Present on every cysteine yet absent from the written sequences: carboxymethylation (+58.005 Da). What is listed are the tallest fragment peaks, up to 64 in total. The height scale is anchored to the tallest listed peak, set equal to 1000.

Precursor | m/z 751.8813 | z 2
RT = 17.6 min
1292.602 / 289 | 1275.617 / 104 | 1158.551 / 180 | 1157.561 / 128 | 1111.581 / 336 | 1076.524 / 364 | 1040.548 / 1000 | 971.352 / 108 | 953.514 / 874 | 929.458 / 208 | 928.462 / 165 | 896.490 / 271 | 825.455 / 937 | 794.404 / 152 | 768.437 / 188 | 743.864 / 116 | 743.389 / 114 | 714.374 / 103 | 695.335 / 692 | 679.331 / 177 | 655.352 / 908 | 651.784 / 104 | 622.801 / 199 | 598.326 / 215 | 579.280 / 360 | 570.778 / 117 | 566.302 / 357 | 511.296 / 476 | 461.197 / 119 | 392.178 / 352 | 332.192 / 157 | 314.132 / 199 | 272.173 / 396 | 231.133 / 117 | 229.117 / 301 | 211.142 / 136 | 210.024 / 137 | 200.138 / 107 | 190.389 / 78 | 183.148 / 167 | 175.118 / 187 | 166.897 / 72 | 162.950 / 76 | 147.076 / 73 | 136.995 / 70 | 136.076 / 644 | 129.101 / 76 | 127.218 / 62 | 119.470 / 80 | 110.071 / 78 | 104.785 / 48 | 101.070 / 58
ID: IDYASGAGLGSPAAPR, 99%
Chemical formula: C65H103N19O22
Calculated monoisotopic mass: 1501.7525 Da
Bond coverage: 13 of 15
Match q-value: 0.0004
Protein: Uncharacterized protein C20orf144 (C20orf144, Q9BQM9)
Species: Homo sapiens
Measured neutral mass: 1501.748 Da
Stretches of unproven order: P12-A14
Fragment ions: 136.076 imm. Y, 175.118 y1, 229.117 b2, 272.173 y2, 392.178 b3, 511.296 y5, 598.326 y6, 655.352 y7, 695.335 y15^2+, 768.437 y8, 825.455 y9, 896.490 y10, 953.514 y11, 1040.548 y12, 1111.581 y13

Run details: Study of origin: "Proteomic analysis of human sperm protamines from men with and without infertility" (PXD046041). Organism(s): Homo sapiens. Proteins were cut into peptides with trypsin. Measurements were performed with Orbitrap Fusion Lumos as the instrument.